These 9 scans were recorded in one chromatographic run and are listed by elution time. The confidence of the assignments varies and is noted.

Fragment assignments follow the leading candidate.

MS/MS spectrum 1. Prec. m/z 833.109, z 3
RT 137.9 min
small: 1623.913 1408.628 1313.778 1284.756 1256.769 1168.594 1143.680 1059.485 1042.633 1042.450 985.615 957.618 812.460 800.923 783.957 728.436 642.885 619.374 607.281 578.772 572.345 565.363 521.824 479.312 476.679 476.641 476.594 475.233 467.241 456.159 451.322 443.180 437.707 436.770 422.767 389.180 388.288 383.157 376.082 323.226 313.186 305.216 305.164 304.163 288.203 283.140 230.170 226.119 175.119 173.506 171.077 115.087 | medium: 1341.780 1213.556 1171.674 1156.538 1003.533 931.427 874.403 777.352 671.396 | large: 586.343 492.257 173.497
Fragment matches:
- 171.08: int(P[Oxidation]G)
- 175.12: y1
- 226.12: int(PQ)
- 283.14: int(GPQ)
- 305.16: y2-NH3
- 305.22: tag ion
- 383.16: int(PP[Oxidation]GD)
- 389.18: y7++
- 436.77: b6++
- 437.71: y8++
- 475.23: y4-NH3
- 492.26: y4
- 521.82: b8++
- 578.77: y11++
- 586.34: b9++
- 607.28: y5
- 642.89: b10++
- 671.40: b11++
- 777.35: y7
- 783.96: b13++
- 812.46: b14++
- 874.40: y8
- 931.43: y9
- 957.62: a7
- 985.62: b7
- 1003.53: b18++
- 1042.45: y10-NH3
- 1042.63: b8
- 1059.49: y10
- 1143.68: a9
- 1156.54: y11
- 1171.67: b9
- 1213.56: y12
- 1256.77: a10
- 1284.76: b10
- 1313.78: a11
- 1341.78: b11
- 1623.91: b14
Peptide: [TMTpro]-RGLP[Oxidation]GALGEIGPQGPP[Oxidation]GDP[Oxidation]GFR
Assignment confidence: 0.65
Runners-up: something unlisted, probability 0.35
Precursor neutral mass: 2496.305 Da

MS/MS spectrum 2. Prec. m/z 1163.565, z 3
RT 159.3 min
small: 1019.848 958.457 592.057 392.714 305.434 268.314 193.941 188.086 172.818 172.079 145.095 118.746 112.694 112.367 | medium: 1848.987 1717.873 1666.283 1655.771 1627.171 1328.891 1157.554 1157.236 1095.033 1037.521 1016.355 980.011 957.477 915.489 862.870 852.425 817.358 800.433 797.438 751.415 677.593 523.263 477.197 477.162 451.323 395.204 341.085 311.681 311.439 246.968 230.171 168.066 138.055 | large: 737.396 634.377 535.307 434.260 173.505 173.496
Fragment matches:
- 395.20: y3
- 434.26: b1
- 523.26: y4
- 535.31: b2
- 634.38: b3
- 737.40: y6
- 797.44: b4
- 800.43: y11++
- 852.43: y7
- 915.49: y13++
- 957.48: b5
- 980.01: y14++
- 1037.52: y15++
- 1095.03: y16++
- 1157.24: precursor-H2O+++
- 1157.55: precursor-NH3+++
Peptide: [TMTpro]-ETVYC[Carbamidomethyl]LNDDDETEVSK[TMTpro]EDTIQGYR at M+1
Assignment confidence: 0.95
Matched intensity: 39%
Bonds covered: 14 of 23
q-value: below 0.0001
Precursor neutral mass: 3487.673 Da (M+1 peak)

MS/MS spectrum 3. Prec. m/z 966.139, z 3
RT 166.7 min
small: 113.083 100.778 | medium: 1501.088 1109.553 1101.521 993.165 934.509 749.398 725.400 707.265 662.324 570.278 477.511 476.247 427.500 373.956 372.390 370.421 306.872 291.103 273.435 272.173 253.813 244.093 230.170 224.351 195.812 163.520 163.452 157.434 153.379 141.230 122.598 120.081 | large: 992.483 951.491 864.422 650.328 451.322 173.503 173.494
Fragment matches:
- 120.08: immonium F
- 451.32: y1
- 476.25: y5++
- 650.33: b3
- 725.40: y3
- 749.40: b4
- 864.42: b5
- 951.49: y5
- 992.48: b6
- 1109.55: y7
Peptide: [TMTpro]-NAC[Carbamidomethyl]VDQFTTLC[Carbamidomethyl]ATGTPENC[Carbamidomethyl]K[TMTpro] at M+1
Assignment confidence: 0.90
Matched intensity: 30%
Bonds covered: 8 of 19
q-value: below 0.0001
Precursor neutral mass: 2895.395 Da (M+1 peak)

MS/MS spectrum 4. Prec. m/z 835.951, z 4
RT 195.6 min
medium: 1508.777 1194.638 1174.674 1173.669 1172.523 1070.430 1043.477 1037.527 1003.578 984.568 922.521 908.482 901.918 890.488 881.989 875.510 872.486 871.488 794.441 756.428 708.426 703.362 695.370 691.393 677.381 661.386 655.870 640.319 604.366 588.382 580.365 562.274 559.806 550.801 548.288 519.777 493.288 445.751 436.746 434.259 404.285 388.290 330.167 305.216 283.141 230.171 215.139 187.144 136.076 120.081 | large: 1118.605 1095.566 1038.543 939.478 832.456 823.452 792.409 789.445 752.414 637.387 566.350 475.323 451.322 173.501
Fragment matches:
- 283.14: int(PGQ)
- 305.22: tag ion
- 330.17: int(TLD)
- 404.29: b1
- 451.32: y1
- 475.32: b2
- 562.27: int(PGQAHA)
- 588.38: y2
- 604.37: b3
- 655.87: y8++
- 661.39: b4
- 691.39: y9++
- 789.45: b5
- 823.45: y12-H2O++
- 832.46: y12++
- 872.49: b6-H2O
- 875.51: y4
- 881.99: y13++
- 890.49: b6
- 922.52: y14-H2O++
- 1003.58: b7
- 1118.61: b8
- 1173.67: y7
- 1174.67: y7 M+1
Peptide: [TMTpro]-VAEGQTLDLSC[Carbamidomethyl]VVPGQAHAQVTWHK[TMTpro] at M+1
Assignment confidence: 0.99
Matched intensity: 40%
Bonds covered: 16 of 24
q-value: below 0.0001
Precursor neutral mass: 3339.775 Da (M+1 peak)

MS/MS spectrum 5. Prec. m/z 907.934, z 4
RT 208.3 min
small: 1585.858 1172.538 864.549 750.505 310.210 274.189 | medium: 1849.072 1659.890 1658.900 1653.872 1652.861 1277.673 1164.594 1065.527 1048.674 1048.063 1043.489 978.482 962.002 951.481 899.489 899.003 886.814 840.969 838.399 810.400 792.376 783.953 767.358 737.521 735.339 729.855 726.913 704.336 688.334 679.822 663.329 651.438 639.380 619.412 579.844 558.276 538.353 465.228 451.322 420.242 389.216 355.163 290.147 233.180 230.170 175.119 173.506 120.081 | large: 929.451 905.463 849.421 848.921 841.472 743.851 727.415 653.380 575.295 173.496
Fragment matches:
- 120.08: immonium F
- 175.12: y1
- 290.15: y2
- 355.16: int(PQE)
- 389.22: y3
- 420.24: b1
- 465.23: y7++
- 558.28: b7++
- 575.30: y4
- 663.33: b3
- 679.82: b9++
- 704.34: y5
- 735.34: b10-NH3++
- 743.85: b10++
- 792.38: b11++
- 810.40: b4
- 848.92: b12++
- 849.42: b12++ M+1
- 905.46: b13++
- 929.45: y7
- 962.00: b14++
- 978.48: b6
- 1043.49: y8
- 1172.54: y9
Peptide: [TMTpro]-DQDFPAHENQPLLLTSGC[Carbamidomethyl]QENPQEWVDR at M+1
Assignment confidence: 0.98
Matched intensity: 44%
Bonds covered: 19 of 27
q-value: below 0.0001
Precursor neutral mass: 3627.707 Da (M+1 peak)

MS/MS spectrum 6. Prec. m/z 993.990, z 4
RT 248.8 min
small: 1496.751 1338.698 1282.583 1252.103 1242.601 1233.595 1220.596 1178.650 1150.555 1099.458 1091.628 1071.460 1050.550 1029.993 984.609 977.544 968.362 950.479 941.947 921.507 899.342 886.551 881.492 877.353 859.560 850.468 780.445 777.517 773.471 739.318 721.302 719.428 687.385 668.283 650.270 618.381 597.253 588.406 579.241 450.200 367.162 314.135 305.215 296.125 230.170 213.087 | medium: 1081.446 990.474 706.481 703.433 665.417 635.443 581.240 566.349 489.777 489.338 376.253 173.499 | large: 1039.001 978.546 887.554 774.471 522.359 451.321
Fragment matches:
- 296.13: int(PDT-H2O)
- 305.22: tag ion
- 314.14: int(PDT)
- 367.16: int(PGPD)
- 376.25: b1
- 451.32: y1
- 489.34: b2
- 522.36: y2
- 597.25: int(PGPDTE)
- 618.38: b3
- 635.44: y3
- 687.39: y11++
- 706.48: y4
- 719.43: b4
- 777.52: y5
- 850.47: b5
- 921.51: b6
- 950.48: b15-H3PO4++
- 1050.55: b7
- 1150.56: b19-H3PO4++
Peptide: [TMTpro]-ALETMAEQTTDVVHS[Phospho]PSTDTTPGPDTEAALAK[TMTpro]
Assignment confidence: 0.55
Runners-up: [TMTpro]-ALETMAEQT[Phospho]TDVVHSPSTDTTPGPDTEAALAK[TMTpro], probability 0.10; [TMTpro]-ALETMAEQTT[Phospho]DVVHSPSTDTTPGPDTEAALAK[TMTpro], probability 0.10; something unlisted, probability 0.25
Precursor neutral mass: 3971.931 Da

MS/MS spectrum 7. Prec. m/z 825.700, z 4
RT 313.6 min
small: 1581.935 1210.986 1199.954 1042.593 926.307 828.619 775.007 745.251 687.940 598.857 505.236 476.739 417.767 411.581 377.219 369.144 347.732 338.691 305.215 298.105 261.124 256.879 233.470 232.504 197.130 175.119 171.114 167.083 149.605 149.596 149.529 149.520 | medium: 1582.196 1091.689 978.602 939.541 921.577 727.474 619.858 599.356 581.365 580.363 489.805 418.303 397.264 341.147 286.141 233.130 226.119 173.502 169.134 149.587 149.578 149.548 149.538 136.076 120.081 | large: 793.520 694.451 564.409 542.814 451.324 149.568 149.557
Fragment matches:
- 136.08: immonium Y
- 286.14: int(N[Deamidated]GL)
- 305.22: tag ion
- 341.15: int(PQD)
- 418.30: b1
- 451.32: y1
- 564.41: y2
- 581.37: b2
- 694.45: b3
- 727.47: y3
- 793.52: b4
- 921.58: b5
- 978.60: b6
- 1091.69: b7
Peptide: [TMTpro]-IYIVQGLQLQPQDNN[Deamidated]GLC[Carbamidomethyl]DPYIK[TMTpro] at M+1
Assignment confidence: 0.55
Runners-up: [TMTpro]-IYIVQGLQLQPQDNNGLC[Carbamidomethyl]DPYIK[TMTpro] at M+2, probability 0.15; [TMTpro]-IYIVQGLQLQPQDN[Deamidated]NGLC[Carbamidomethyl]DPYIK[TMTpro] at M+1, probability 0.10; something unlisted, probability 0.20
Precursor neutral mass: 3298.771 Da (M+1 peak)

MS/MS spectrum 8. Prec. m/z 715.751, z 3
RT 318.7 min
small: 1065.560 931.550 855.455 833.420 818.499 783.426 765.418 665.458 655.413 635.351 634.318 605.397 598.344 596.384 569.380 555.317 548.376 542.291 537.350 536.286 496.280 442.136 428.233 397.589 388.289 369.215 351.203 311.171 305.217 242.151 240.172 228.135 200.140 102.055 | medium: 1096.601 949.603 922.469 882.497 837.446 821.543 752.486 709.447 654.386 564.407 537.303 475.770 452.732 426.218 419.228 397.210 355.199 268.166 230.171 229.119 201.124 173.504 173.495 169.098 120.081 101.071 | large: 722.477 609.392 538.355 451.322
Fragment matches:
- 101.07: immonium Q
- 102.06: immonium E
- 169.10: int(PA)
- 200.14: int(QV-CO)
- 201.12: a2
- 228.14: int(QV)
- 229.12: b2
- 242.15: int(IQ)
- 268.17: int(PAV)
- 305.22: tag ion
- 355.20: int(PAVS)
- 369.22: a4
- 397.21: b4
- 451.32: y1
- 496.28: b5
- 538.36: y2
- 555.32: int(PAVSSI)
- 609.39: y3
- 722.48: y4
- 765.42: b8-H2O
- 783.43: b8
- 821.54: y5
- 882.50: b9
- 949.60: y6
- 1065.56: b11-H2O
Peptide: VEPAVSSIVNSIQVLASK[TMTpro]
Assignment confidence: 0.99
Matched intensity: 58%
Bonds covered: 11 of 17
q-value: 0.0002
Precursor neutral mass: 2144.231 Da

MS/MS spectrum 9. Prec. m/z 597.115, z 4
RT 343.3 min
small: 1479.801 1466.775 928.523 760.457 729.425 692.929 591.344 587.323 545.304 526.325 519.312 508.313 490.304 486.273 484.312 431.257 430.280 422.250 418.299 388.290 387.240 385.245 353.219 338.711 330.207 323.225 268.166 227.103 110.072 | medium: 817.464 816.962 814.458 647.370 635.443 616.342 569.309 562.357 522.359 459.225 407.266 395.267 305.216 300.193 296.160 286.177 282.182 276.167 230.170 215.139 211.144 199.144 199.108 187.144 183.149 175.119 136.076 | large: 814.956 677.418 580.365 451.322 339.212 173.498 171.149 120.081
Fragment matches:
- 120.08: immonium F
- 171.15: a2
- 199.14: b2
- 268.17: int(PGL)
- 282.18: b3-H2O
- 286.18: int(TIA)
- 300.19: b3
- 305.22: tag ion
- 330.21: y3-H2O++
- 339.21: y3++
- 385.25: int(VTIA)
- 387.24: y4-NH3++
- 395.27: b4-H2O
- 451.32: y1
- 484.31: b5
- 486.27: int(PGLFA)
- 526.33: int(PLLTT)
- 562.36: y2-H2O
- 580.37: y2
- 587.32: int(PGLFAT)
- 677.42: y3
Peptide: VVTIAPGLFATPLLTTLPEK[TMTpro]
Assignment confidence: 0.90
Matched intensity: 46%
Bonds covered: 6 of 19
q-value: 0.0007
Precursor neutral mass: 2384.431 Da

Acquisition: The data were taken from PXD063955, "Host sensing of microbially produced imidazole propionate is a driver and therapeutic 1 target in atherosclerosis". Species: Mus musculus. Enzyme used for proteolysis: trypsin. Fragmentation: HCD; instrument: Orbitrap Fusion.